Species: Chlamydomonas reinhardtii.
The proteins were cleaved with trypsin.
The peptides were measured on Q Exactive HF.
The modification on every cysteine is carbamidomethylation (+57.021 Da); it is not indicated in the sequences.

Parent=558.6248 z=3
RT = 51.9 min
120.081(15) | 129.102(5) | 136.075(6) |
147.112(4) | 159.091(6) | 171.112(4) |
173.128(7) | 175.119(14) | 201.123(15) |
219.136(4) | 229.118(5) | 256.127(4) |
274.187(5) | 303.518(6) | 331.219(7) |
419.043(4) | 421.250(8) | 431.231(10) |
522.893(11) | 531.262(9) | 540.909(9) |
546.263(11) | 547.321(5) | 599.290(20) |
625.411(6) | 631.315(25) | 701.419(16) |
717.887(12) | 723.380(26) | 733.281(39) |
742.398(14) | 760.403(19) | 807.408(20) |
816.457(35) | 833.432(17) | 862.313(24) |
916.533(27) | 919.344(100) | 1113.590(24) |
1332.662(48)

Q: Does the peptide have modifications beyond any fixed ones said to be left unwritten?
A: The answer is no.

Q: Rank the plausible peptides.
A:
- EVLATVWDLSNDRR (0.99)

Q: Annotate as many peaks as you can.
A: {"175.119": "y1 +R", "331.219": "y2 +R", "760.403": "y6", "531.262": "y8 2+ +WD", "631.315": "y10 2+ +TV", "1332.662": "y11 +A", "723.380": "y12 2+ +L", "229.118": "b2 +EV", "742.398": "y6-H2O", "201.123": "a2", "159.091": "imm. W"}